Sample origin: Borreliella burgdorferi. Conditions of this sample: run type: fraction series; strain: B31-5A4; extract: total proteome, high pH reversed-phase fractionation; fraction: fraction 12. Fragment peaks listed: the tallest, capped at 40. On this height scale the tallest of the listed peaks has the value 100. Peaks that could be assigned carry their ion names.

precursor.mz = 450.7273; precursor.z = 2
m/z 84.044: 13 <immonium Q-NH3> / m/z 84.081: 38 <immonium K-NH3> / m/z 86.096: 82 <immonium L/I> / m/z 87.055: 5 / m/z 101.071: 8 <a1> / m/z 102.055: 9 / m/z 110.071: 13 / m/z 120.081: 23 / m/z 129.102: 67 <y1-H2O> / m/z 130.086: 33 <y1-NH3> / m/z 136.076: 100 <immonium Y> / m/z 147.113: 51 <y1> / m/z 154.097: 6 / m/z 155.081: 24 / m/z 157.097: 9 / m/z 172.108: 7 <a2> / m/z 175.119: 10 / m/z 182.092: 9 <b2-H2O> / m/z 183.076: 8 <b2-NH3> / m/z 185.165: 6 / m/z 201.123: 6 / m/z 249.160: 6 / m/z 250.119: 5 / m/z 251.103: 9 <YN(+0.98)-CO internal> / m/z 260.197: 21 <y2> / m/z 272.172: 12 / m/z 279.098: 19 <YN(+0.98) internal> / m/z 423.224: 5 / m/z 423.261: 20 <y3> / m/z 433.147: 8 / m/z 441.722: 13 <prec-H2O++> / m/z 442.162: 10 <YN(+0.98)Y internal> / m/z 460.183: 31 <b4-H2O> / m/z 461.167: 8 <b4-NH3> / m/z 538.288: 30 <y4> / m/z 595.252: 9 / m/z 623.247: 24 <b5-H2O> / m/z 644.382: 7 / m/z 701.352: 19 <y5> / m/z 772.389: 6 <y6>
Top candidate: QAYN(+0.98)YLK
ID confidence: very strong
Calculated mass: 899.4389 Da; Precursor mass error: +1.3 ppm; Share of listed intensity explained: 79%; Bond coverage: 6 of 6; Neutral mass: 899.440 Da; Order not shown by the fragments: none